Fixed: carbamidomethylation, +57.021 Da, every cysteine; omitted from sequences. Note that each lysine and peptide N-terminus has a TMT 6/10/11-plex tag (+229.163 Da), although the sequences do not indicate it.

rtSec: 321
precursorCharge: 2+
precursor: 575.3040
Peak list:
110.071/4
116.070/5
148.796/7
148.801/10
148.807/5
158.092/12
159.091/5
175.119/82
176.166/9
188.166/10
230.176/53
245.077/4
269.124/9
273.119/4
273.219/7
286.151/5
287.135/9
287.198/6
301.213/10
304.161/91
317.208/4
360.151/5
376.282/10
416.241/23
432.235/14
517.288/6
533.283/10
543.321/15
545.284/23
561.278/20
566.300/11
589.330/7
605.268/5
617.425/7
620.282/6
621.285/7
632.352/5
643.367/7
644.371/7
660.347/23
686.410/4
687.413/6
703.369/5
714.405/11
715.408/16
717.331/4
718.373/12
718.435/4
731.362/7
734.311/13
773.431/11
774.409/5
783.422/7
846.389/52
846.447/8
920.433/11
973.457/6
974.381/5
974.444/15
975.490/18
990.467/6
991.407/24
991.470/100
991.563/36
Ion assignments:
- 175.119: y1
- 589.330: y5
- 718.373: y6
- 317.208: b1
- 432.235: b2
- 561.278: b3
- 660.347: b4
- 773.431: b5
- 975.490: b7
- 158.092: y1-NH3
- 273.119: y2-NH3
- 360.151: y3-NH3
- 533.283: a3
- 632.352: a4
- 566.300: precursor-H2O²⁺
Possible identities:
  SDEVLSDR, probability 0.99
Modifications: only the fixed ones
Formula: C44[13C]4H81N12[15N]O19
Intensity explained: 25%
Cleavages seen: 6 of 7
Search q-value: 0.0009
Species: Escherichia coli
Measured neutral mass: 1148.593 Da
Order taken from the database: S6-D7

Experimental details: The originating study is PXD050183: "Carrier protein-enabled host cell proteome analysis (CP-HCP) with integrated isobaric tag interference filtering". The sample was sourced from Escherichia coli. Recorded for this sample: strain: DH5-alpha; material: cell lysate digest; medium: LB broth. The proteins were cleaved with trypsin. Setup: Orbitrap Fusion, HCD.